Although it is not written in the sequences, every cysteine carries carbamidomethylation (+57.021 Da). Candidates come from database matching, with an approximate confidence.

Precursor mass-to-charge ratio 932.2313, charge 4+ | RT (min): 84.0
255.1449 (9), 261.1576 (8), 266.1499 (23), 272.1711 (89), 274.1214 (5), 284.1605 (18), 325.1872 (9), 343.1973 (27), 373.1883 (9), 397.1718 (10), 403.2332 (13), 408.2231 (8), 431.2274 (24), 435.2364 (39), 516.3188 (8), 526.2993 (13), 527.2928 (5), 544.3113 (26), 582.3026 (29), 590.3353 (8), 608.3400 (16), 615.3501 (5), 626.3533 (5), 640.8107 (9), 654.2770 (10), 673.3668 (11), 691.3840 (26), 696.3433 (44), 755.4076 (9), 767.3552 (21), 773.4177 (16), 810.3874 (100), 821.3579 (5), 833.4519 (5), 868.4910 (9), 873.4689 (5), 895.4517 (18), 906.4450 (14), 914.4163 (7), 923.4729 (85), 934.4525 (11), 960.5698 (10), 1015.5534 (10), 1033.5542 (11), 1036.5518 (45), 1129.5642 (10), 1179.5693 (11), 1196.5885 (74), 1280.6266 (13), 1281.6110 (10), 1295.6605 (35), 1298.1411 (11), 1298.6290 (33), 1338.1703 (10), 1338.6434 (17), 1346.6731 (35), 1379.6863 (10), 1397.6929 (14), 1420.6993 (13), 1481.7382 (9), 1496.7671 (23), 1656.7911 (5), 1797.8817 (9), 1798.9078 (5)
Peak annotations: 272.1711 y2, 435.2364 y3, 582.3026 y4, 696.3433 y5, 810.3874 y6, 923.4729 y7, 1036.5518 y8, 1196.5885 y9, 1295.6605 y10, 1481.7382 y12, 1797.8817 y16, 1298.1411 y23(2+), 1346.6731 y24(2+), 343.1973 b4, 626.3533 b7, 773.4177 b8, 1033.5542 b10, 255.1449 y2-17, 906.4450 y7-17, 1179.5693 y9-17, 1338.1703 y24-17(2+), 325.1872 b4-18, 608.3400 b7-18, 755.4076 b8-18, 868.4910 b9-18, 1015.5534 b10-18, 261.1576 int(FI), 266.1499 int(PSV-18), 274.1214 int(CL), 284.1605 int(PSV), 373.1883 int(VCL), 397.1718 int(PPSD), 431.2274 int(PSVF), 544.3113 int(PSVFI), 691.3840 int(PSVFIF)
Matches: {"TVAAPSVFIFPPSDEQLKSGTASVVCLLNNFYPR via the M+1 peak": 0.90}
Mods: only the fixed ones; Theoretical neutral mass: 3723.8971 Da; Bond coverage: 16 of 33; Order taken from the database: T1-A4, P5-V7, I9-F10, P12-K18, S19-A22, S23-V24, P33-R34

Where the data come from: Source organism: Homo sapiens. Conditions of this sample: material: urine; method: MStern blot, Q Exactive, 75 min gradient, DDA. The digestion used trypsin. The experiment used HCD for fragmentation.